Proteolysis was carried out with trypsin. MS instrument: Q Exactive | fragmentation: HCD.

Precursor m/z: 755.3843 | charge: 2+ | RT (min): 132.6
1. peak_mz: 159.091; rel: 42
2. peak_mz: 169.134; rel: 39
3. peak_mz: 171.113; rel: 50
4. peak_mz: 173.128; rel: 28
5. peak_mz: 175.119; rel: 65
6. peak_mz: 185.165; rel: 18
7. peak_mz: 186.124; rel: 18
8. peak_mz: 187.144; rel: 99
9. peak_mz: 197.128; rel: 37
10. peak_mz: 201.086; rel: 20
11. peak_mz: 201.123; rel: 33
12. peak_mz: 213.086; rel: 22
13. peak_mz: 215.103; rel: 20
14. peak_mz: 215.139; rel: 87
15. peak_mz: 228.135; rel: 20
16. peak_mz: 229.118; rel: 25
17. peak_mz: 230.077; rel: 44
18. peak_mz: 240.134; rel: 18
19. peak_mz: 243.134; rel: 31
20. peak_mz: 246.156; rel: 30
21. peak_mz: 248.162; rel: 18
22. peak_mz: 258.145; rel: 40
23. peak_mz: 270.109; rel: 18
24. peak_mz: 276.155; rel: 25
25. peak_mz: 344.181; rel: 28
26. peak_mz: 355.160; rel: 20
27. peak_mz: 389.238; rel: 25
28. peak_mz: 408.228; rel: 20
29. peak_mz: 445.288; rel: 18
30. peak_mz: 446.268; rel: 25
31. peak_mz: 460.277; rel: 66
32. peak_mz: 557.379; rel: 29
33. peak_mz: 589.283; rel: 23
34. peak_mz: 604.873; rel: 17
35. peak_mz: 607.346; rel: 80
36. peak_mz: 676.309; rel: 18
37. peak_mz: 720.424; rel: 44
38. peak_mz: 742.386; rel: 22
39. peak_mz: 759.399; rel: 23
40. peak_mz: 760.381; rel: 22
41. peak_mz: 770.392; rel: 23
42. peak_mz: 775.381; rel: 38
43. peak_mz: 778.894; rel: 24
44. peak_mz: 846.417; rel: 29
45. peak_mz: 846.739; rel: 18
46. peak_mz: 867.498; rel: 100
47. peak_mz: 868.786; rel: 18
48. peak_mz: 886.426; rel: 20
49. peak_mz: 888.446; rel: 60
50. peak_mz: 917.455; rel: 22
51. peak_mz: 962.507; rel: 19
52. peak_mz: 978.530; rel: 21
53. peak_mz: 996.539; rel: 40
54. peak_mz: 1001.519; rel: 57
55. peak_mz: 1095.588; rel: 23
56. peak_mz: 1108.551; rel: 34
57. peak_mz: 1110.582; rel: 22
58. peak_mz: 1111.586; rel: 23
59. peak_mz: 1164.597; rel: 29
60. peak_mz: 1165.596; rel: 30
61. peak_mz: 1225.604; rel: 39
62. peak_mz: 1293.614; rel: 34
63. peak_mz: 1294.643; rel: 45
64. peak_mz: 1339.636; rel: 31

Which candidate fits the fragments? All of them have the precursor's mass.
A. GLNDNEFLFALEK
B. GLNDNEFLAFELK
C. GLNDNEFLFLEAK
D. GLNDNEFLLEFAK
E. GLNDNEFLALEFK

The answer is A.

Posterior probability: 99%
Fragment ions:
171.113	b2
258.145	y2-H2O
276.155	y2
389.238	y3
408.228	int FLF
460.277	y4
607.346	y5
720.424	y6
867.498	y7
978.530	y8-H2O
996.539	y8
1110.582	y9
1111.586	y9 13C
1225.604	y10
1339.636	y11